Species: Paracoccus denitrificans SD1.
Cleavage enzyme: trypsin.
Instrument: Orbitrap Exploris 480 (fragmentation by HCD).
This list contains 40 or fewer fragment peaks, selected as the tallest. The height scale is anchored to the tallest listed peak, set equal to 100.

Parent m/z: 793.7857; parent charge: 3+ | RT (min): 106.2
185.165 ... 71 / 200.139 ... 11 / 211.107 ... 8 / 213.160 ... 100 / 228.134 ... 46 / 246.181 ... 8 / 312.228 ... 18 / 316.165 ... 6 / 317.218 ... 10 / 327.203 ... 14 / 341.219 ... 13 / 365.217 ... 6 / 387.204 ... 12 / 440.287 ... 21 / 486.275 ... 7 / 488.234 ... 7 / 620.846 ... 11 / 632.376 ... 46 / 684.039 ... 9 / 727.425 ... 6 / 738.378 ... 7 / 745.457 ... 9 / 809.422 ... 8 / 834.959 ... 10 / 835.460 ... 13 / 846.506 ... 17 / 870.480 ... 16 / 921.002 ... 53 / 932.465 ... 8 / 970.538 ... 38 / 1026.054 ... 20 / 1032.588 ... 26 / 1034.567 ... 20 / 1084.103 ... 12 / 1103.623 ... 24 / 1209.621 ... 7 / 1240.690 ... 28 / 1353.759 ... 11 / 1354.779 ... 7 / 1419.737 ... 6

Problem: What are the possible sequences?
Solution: VLVQVTATDVIHAWTIPAFAVK
P(correct): 99%
Other candidates: none

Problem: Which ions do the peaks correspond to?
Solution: 185.17 [a2] | 200.14 [int VQ-CO] | 213.16 [b2] | 228.13 [int VQ] | 246.18 [y2] | 312.23 [b3] | 316.17 [int PAF] | 317.22 [y3] | 327.20 [int VQV] | 341.22 [int LVQ] | 387.20 [int PAFA] | 440.29 [b4] | 620.85 [y11 2+] | 632.38 [y6] | 745.46 [y7] | 834.96 [y15 2+] | 835.46 [y15 2+ isotope] | 846.51 [y8] | 870.48 [y16 2+] | 921.00 [y17 2+] | 970.54 [y18 2+] | 1026.05 [y19-NH3 2+] | 1032.59 [y9] | 1034.57 [y19 2+] | 1084.10 [y20 2+] | 1103.62 [y10] | 1240.69 [y11] | 1353.76 [y12]

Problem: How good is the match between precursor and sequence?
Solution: With a calculated m/z of 793.7860, the error comes to -0.4 ppm.

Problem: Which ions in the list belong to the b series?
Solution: b2, b3 and b4.

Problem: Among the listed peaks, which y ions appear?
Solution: y2, y3, y6, y7, y8, y9, y10, y11, y12, y15, y16, y17, y18, y19 and y20.